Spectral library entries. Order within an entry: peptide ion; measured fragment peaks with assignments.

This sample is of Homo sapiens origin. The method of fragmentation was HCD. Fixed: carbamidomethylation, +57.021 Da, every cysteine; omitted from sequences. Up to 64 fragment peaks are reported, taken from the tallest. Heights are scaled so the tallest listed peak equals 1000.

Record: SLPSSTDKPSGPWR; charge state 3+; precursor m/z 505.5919
110.072 [80]
120.081 [123]
129.103 [309]
130.087 [47]
136.076 [176]
143.118 [26]
147.113 [38]
149.045 [174]
157.097 [112] internal-PS-CO
159.092 [26] Imm-W
165.066 [33]
167.056 [34]
167.081 [29] internal-PS-H2O
173.129 [701] a2
175.119 [107] y1
185.093 [88] internal-PS
201.124 [97] b2
204.135 [29]
207.113 [30]
221.086 [24]
226.119 [136]
239.097 [33]
244.130 [79] internal-DK
254.114 [29] internal-PSS-H2O
272.124 [26] internal-PSS
281.051 [150]
283.050 [148]
299.062 [262]
300.062 [224]
301.060 [397]
327.169 [26]
344.977 [35]
346.974 [163]
350.183 [113] y6^2
360.030 [32]
361.027 [91]
400.987 [37]
414.230 [32] y7^2
415.040 [26]
417.037 [199]
418.998 [27]
438.885 [36] y12^3
471.749 [29] y8^2
488.200 [116] internal-PSSTD
515.274 [107] y4
522.768 [27]
557.278 [28] y10-NH3^2
565.783 [159] y10^2
600.297 [48] y11-H2O^2
602.309 [154] y5
606.283 [29]
609.302 [234] y11^2
657.827 [110] y12^2
681.352 [74] y6-H2O
682.347 [35]
699.359 [1000] y6
699.482 [37]
827.460 [168] y7
942.485 [41] y8
1016.711 [28]
1036.991 [25]
1050.394 [26]
1130.556 [46] y10
1131.592 [33]
P(correct): 99%

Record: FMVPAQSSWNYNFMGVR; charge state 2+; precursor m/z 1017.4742
141.102 [133] internal-PA-CO
147.113 [71]
159.091 [59] Imm-W
169.097 [198] internal-PA
169.134 [57] internal-VP-CO
175.119 [225] y1
186.124 [80]
197.128 [38] internal-VP
199.181 [34]
200.103 [57] internal-AQ
203.118 [437]
226.118 [117]
251.121 [715] a2
269.161 [70]
279.116 [856] b2
295.139 [33]
297.155 [470] internal-PAQ
313.150 [34]
314.145 [33]
331.208 [218] y3
366.176 [37]
378.183 [67] b3
384.187 [165] internal-PAQS
453.207 [36]
462.250 [166] y4
539.330 [36]
567.275 [83]
573.327 [114]
609.321 [144] y5
639.362 [63]
680.359 [99]
687.388 [118]
702.388 [88]
723.362 [239] y6
727.359 [34]
735.831 [70] y12-H2O^2
736.331 [145] y12-NH3^2
798.440 [255]
811.368 [37]
819.885 [66] y14-H2O^2
820.370 [163] y14-NH3^2
828.881 [526] y14^2
829.383 [639] y14^2 13C
878.411 [143] y15^2
886.421 [317] y7
904.462 [38]
1000.463 [404] y8
1050.892 [82]
1186.539 [388] y9
1262.652 [35]
1263.702 [34]
1273.574 [436] y10
1360.609 [636] y11
1420.736 [78]
1421.742 [91]
1453.713 [33]
1471.640 [107] y12-NH3
1488.670 [223] y12
1559.703 [159] y13
1560.721 [168]
1639.728 [60] y14-NH3
1640.767 [65]
1656.762 [1000] y14
1755.799 [73] y15
P(correct): 99%

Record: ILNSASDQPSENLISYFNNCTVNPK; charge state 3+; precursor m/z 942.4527
199.180 [264] a2
200.139 [66] internal-LN-CO
201.125 [101] internal-IS
211.144 [128]
214.119 [164] internal-VN
223.108 [138]
226.155 [133] y2-H2O
227.175 [200] b2
228.134 [240] internal-LN
229.116 [98]
244.165 [710] y2
285.155 [170]
288.203 [148]
313.186 [133]
341.181 [149] y3-NH3
341.218 [69] b3
358.209 [588] y3
386.202 [71] internal-LNSA
428.177 [354] internal-SDQP
457.278 [118] y4
481.277 [71] b5-H2O
499.286 [139] b5
541.264 [206] internal-PSENL
558.321 [144] y5
652.284 [71]
685.331 [233]
699.299 [70]
701.344 [157] b7
718.358 [236] y6
741.371 [64]
785.887 [248]
811.393 [188] b8-H2O
812.381 [285] b8-NH3
826.376 [73]
829.404 [424] b8
832.399 [183] y7
871.371 [120]
897.428 [127]
921.473 [131]
946.440 [494] y8
981.495 [74]
1036.483 [70]
1043.555 [143]
1082.536 [135]
1084.526 [143]
1093.507 [598] y9
1125.527 [145]
1142.531 [68] b11
1185.597 [187]
1186.578 [122]
1197.565 [139]
1209.565 [65]
1256.570 [679] b12
1291.630 [73]
1326.578 [192] y11-NH3
1343.605 [1000] y11
1360.636 [176]
1369.660 [184] b13
1371.715 [272]
1372.701 [148]
1456.668 [242]
1457.691 [186]
1470.770 [147]
1570.756 [216]
P(correct): 99%

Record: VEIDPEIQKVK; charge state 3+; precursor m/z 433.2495
102.056 [116] Imm-E
110.072 [11]
129.066 [20]
129.103 [74] y1-H2O
130.087 [46] y1-NH3
147.113 [88] y1
156.102 [20]
160.043 [12]
175.119 [41]
176.020 [29]
178.053 [20]
183.113 [72]
197.129 [65]
199.108 [46] internal-PE-CO
199.181 [65]
201.124 [474] a2
208.953 [145]
210.026 [24]
210.915 [42]
210.921 [70]
210.951 [206]
212.041 [21]
212.947 [30]
215.139 [128]
225.123 [73]
227.103 [87] internal-PE
227.176 [11]
229.118 [385] b2
246.182 [28] y2
253.919 [21]
303.178 [31]
304.295 [21]
320.919 [67]
322.917 [45]
340.151 [50]
340.187 [25] internal-PEI
342.130 [12] internal-DPE
374.277 [26] y3
383.085 [11]
398.059 [20]
401.095 [12]
403.250 [49]
412.256 [58] y7-H2O^2
415.037 [20]
416.262 [45]
421.261 [1000] y7^2
455.215 [20] internal-EIDP
457.229 [45] b4
468.246 [22] internal-PEIQ
478.775 [147] y8^2
484.325 [36] y4-H2O
485.309 [32] y4-NH3
502.335 [85] y4
535.317 [100] y9^2
590.833 [104] y10-H2O^2
599.838 [88] y10^2
615.420 [167] y5
683.326 [19] b6
695.410 [47] internal-PEIQKV
713.420 [12]
744.463 [77] y6
810.437 [12]
841.516 [371] y7
956.543 [114] y8
P(correct): 99%

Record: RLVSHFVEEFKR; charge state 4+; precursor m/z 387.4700
110.072 [422] Imm-H
110.078 [23]
120.047 [23]
120.081 [1000] Imm-F
129.103 [359]
143.231 [23]
152.756 [26]
159.114 [35]
175.120 [622] y1
185.165 [239] internal-LV-CO
197.165 [71]
201.124 [42] internal-VE-CO
207.088 [32]
213.160 [60] internal-LV
219.150 [242]
224.174 [33]
225.160 [54]
225.646 [274] y3^2
229.119 [34] internal-VE
235.084 [134]
241.085 [36]
252.110 [135]
259.093 [30] internal-EE
274.172 [41]
281.161 [61] y4-H2O^2
285.134 [50] internal-HF
286.189 [35] y2-NH3
303.215 [291] y2
345.681 [47] y5-H2O^2
351.179 [58]
352.237 [37] b3-NH3
361.706 [40] b6-H2O^2
378.956 [42]
382.963 [83] prec-H2O^4
383.215 [42] prec-NH3^4
404.223 [70] y6^2
429.892 [48]
438.272 [65]
450.284 [286] y3
473.588 [43]
477.760 [64] y7^2
546.293 [156]
575.331 [63]
577.281 [44]
579.326 [209] y4
594.790 [61]
603.307 [80]
603.809 [83]
611.334 [43]
652.839 [55]
674.487 [41]
690.362 [53] y5-H2O
708.369 [564] y5
709.661 [50]
807.443 [214] y6
954.507 [219] y7
P(correct): 99%

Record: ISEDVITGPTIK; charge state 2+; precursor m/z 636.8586
110.072 [54]
120.082 [80]
129.103 [102] y1-H2O
130.087 [37] y1-NH3
147.114 [65] y1
173.130 [282] a2
183.114 [140] b2-H2O
185.057 [35]
187.109 [37] internal-DV-CO
189.089 [63] internal-SE-CO
199.073 [64] internal-SE-H2O
199.182 [38]
201.125 [281] b2
213.088 [56]
213.161 [37] internal-VI
215.104 [35] internal-DV
215.141 [37] internal-IT
217.083 [121] internal-SE
230.013 [38]
230.078 [43]
245.079 [95] internal-ED
256.131 [44] internal-TGP
260.199 [57] y2
275.011 [46]
298.141 [40]
312.157 [130] b3-H2O
328.189 [50] internal-DVI
332.111 [317] internal-SED
339.168 [49]
344.147 [67] internal-EDV
403.184 [97]
413.169 [70]
427.185 [47] b4-H2O
431.181 [273] internal-SEDV
442.272 [37]
445.197 [216] b4
452.253 [120]
458.300 [216] y4
470.265 [54]
499.246 [45]
515.323 [553] y5
516.262 [133]
516.340 [67]
521.708 [35]
526.255 [96] b5-H2O
544.263 [118] b5
558.281 [36]
588.313 [39]
598.357 [35] y6-H2O
616.371 [940] y6
716.235 [43]
729.456 [1000] y7
828.525 [305] y8
829.322 [41]
909.364 [55]
943.553 [490] y9
944.350 [35]
945.346 [41]
1042.413 [37]
1054.587 [74] y10-H2O
1072.597 [448] y10
1141.624 [60] y11-H2O
1159.630 [704] y11
1169.613 [41]
P(correct): 99%